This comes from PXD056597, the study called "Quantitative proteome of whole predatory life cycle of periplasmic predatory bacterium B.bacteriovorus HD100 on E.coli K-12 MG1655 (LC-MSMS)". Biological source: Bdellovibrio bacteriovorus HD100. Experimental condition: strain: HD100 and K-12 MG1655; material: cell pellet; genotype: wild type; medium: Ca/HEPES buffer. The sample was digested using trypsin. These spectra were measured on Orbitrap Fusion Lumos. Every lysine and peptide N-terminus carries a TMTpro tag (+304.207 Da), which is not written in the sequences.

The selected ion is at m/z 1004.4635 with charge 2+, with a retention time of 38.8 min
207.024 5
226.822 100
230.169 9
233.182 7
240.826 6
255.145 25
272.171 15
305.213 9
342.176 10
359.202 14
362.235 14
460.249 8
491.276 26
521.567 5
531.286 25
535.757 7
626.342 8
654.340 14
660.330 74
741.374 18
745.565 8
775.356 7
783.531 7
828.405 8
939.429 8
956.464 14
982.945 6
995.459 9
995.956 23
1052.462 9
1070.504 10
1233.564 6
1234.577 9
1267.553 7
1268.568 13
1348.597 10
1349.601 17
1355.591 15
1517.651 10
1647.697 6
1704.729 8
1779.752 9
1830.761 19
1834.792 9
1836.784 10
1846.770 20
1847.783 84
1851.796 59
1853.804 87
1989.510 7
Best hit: GEYSSQNYDEATSPR - 0.99
Mods: only the fixed ones
Chemical formula: C78[13C]7H127N21[15N]2O33
Calculated monoisotopic mass: 2006.9142 Da
Share of listed intensity explained: 42%
Backbone bonds with an ion: 13 of 14
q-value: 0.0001
Organism: Bdellovibrio bacteriovorus
Observed mass: 2006.912 Da
Peaks accounted for:
660.330	y_6
491.276	b_2
531.286	y_5
255.145	y_2-NH3
995.956	p-NH3++
741.374	b_4
272.171	y_2
359.202	y_3
362.235	b_1
956.464	b_6
654.340	b_3
1070.504	b_7
1517.651	y_13
1348.597	b_9
342.176	y_3-NH3
1052.462	y_9
995.459	p-H2O++
305.213	cleaved tag
460.249	y_4
626.342	a_3
939.429	b_6-NH3
828.405	b_5
1267.553	y_11
775.356	y_7
1233.564	b_8